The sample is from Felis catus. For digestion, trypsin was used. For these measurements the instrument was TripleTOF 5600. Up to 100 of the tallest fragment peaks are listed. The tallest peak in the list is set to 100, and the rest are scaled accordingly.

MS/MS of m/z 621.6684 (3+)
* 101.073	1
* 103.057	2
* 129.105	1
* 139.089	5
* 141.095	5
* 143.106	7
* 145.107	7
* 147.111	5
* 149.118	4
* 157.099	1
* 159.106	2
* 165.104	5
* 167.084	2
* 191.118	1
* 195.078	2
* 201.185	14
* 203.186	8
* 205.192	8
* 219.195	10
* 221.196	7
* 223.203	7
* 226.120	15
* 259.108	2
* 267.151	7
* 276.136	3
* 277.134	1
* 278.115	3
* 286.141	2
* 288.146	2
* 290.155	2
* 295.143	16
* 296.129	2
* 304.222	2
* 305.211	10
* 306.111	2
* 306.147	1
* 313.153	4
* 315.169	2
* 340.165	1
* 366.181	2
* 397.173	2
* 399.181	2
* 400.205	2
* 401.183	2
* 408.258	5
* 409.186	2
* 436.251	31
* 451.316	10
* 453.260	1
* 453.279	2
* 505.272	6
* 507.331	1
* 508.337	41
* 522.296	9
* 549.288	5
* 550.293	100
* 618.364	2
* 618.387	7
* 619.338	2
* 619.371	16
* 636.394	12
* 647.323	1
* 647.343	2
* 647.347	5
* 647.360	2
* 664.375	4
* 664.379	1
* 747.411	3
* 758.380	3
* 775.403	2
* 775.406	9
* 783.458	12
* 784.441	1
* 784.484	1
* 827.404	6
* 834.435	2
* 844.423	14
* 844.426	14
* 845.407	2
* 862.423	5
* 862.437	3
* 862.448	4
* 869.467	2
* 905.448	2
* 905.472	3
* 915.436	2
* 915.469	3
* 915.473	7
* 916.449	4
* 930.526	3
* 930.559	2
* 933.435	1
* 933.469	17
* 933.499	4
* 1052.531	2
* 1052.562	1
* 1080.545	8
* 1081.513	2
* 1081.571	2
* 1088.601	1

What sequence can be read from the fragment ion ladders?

Since the precursor at m/z 621.6684 has charge 3+, its neutral mass is 1861.983 Da.

y ions: C-terminus first, starting mass water plus a proton (19.018):
y1 451.316: +432.298 = K(+304.21)
y2 508.337: +57.021 = G
y3 636.394: +128.057 = Q
y4 783.458: +147.064 = F
y5 930.526: +147.068 = F
y7 1088.601: +158.075 = possibly A + S, or G + T
Final y -> MH+: 774.39 = an unresolved gap

b series | from N-terminus | start H+ (1.007):
b1 436.251: +435.244 = M with the terminal +304.21
b2 550.293: +114.042 = N
b3 647.347: +97.054 = P
b4 775.406: +128.059 = Q
b5 862.437: +87.031 = S
b6 933.469: +71.032 = A
b7 1080.545: +147.076 = F

The peptide matched here is (itraq8)-MNPQSAFFQGK(itraq8); its mass is calculated as 1861.997 Da.

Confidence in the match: 99%
Interpreted peaks: FF internal = 295.143, whole tag = 305.211, AFF internal = 366.181, a1 = 408.258, b1 = 436.251, y1 = 451.316, y2 = 508.337, a2 = 522.296, b2 = 550.293, y3-H2O = 618.387, y3-NH3 = 619.371, y3 = 636.394, b3 = 647.347, a4 = 747.411, b4-NH3 = 758.380, b4 = 775.406, y4 = 783.458, a5 = 834.435, b5-H2O = 844.426, b5-NH3 = 845.407, b5 = 862.437, a6 = 905.472, b6-H2O = 915.469, b6-NH3 = 916.449, y5 = 930.526, b6 = 933.469, b7 = 1080.545, y7 = 1088.601